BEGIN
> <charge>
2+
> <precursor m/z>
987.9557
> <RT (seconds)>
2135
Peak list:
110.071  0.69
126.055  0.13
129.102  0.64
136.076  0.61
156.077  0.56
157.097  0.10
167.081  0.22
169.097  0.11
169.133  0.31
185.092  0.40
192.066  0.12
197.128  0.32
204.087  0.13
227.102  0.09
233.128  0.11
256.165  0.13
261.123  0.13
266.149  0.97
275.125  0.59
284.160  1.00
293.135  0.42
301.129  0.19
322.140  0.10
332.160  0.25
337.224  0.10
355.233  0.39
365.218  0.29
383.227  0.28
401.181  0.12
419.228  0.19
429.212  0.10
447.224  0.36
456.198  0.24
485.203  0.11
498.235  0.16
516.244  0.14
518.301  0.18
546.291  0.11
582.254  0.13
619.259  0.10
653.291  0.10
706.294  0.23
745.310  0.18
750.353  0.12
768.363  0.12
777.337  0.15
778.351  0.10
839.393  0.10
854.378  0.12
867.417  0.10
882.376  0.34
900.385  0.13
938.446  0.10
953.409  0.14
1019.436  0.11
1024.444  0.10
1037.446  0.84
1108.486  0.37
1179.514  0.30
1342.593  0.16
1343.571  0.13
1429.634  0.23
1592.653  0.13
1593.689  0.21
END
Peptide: VPSVYSYAAPYASYYHH [firm]
Mods: none; Chemical formula: C95H123N21O26; Theoretical neutral mass: 1973.8948 Da; Precursor mass error: +1.0 ppm; Bonds covered: 14 of 16; Observed mass: 1973.897 Da
Annotation: {"y1": 156.08, "y2": 293.14, "y3": 456.20, "y4": 619.26, "y5": 706.29, "y6": 777.34, "y8": 1037.45, "y9": 1108.49, "y10": 1179.51, "y11": 1342.59, "y12": 1429.63, "b2": 197.13, "b3": 284.16, "b4": 383.23, "b5": 546.29, "b8": 867.42, "b9": 938.45, "y2-H2O": 275.13, "y8-H2O": 1019.44, "b3-H2O": 266.15, "b4-H2O": 365.22, "a2": 169.13, "a3": 256.17, "a4": 355.23, "internal-PS-CO": 157.10, "internal-PS-H2O": 167.08, "internal-AP": 169.10, "internal-PS": 185.09, "internal-PY-CO": 233.13, "internal-PY": 261.12, "internal-YH": 301.13, "internal-SYA": 322.14, "internal-APY": 332.16, "internal-PSVY": 447.22, "internal-YSYA": 485.20, "internal-PYASY": 582.25, "Imm-H": 110.07, "Imm-Y": 136.08}

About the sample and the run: Sample: Diaphorina citri. Protease: none. What were the spectra measured on? Orbitrap Fusion Lumos.